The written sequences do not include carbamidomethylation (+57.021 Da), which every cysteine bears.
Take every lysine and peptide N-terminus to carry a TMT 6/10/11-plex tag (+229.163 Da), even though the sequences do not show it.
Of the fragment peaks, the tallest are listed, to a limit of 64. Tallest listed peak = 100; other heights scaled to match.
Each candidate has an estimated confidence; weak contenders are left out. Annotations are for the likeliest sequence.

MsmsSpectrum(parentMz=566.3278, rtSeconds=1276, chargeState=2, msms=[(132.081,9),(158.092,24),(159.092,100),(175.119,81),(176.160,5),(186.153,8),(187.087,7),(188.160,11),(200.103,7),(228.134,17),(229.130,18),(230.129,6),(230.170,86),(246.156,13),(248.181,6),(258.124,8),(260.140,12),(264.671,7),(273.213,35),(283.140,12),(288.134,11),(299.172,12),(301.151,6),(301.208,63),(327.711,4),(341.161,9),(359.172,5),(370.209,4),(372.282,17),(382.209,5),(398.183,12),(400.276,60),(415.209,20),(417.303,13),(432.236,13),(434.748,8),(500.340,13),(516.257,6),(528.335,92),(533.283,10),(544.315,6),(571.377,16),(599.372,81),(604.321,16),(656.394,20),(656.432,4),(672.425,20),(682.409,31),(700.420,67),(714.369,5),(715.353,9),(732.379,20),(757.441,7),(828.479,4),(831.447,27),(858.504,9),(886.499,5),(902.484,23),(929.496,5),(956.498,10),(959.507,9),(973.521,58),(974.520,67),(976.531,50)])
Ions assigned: 175.119 y1, 246.156 y2, 432.236 y3, 533.283 y4, 604.321 y5, 732.379 y6, 831.447 y7, 301.208 b1, 400.276 b2, 528.335 b3, 599.372 b4, 700.420 b5, 886.499 b6, 158.092 y1-NH3, 229.130 y2-NH3, 415.209 y3-NH3, 516.257 y4-NH3, 714.369 y6-H2O, 715.353 y6-NH3, 682.409 b5-H2O, 273.213 a1, 372.282 a2, 500.340 a3, 571.377 a4, 672.425 a5, 858.504 a6, 200.103 internal-QA, 228.134 internal-VQ, 230.129 internal-WA-CO, 258.124 internal-WA, 260.140 internal-TW-CO, 283.140 internal-QAT-H2O, 288.134 internal-TW, 299.172 internal-VQA, 301.151 internal-QAT, 341.161 internal-ATW-H2O, 359.172 internal-ATW, 159.092 immonium W, 230.170 whole tag
Possible identities:
#1 AVQATWAR (confident, 99%)
Modified residues: only the fixed ones
Share of listed intensity explained: 75%
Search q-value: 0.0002
From protein: Cytoglobin (Cygb, Q921A4)
Protein positions: 26-33
Measured neutral mass: 1130.641 Da

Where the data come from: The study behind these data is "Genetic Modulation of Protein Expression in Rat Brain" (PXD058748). The sample was obtained from Rattus norvegicus. Conditions of this sample: material: whole brain. The peptides come from proteins digested with trypsin. Instrument: Orbitrap Fusion; fragmentation: HCD.